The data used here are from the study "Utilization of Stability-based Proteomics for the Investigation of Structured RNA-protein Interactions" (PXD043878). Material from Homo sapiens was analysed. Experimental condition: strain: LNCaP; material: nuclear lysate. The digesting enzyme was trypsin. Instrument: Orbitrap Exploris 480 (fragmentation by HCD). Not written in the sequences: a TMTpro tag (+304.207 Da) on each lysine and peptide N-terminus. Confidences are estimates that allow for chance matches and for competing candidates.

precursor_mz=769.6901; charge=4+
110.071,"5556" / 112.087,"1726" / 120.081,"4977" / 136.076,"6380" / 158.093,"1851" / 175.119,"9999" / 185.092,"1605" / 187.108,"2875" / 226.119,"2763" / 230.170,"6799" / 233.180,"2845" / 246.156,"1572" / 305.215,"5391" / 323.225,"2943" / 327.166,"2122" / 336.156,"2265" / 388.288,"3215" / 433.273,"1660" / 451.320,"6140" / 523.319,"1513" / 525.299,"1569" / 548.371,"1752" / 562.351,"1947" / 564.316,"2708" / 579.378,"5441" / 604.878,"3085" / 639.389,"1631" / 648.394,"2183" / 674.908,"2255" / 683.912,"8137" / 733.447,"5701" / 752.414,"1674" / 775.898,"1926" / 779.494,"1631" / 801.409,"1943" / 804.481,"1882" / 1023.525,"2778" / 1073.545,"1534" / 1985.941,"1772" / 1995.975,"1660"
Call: KVASVDSAVAATTPTSMATVQK (90%)
Modified residues: only the fixed ones
Chemical formula: C115[13C]21H234N28[15N]6O42S
Precursor error: -5.0 ppm
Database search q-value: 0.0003
Organism: Homo sapiens
Order not fixed by the main ion series: K1-D6, T12-A18, T19-V20
Peak annotations:
m/z 451.320: y1
m/z 579.378: y2
m/z 779.494: y4
m/z 604.878: b6 2+
m/z 648.394: b7 2+
m/z 683.912: b8 2+
m/z 733.447: b9 2+
m/z 804.481: b11 2+
m/z 562.351: y2-NH3
m/z 639.389: b7-H2O 2+
m/z 674.908: b8-H2O 2+
m/z 305.215: tag ion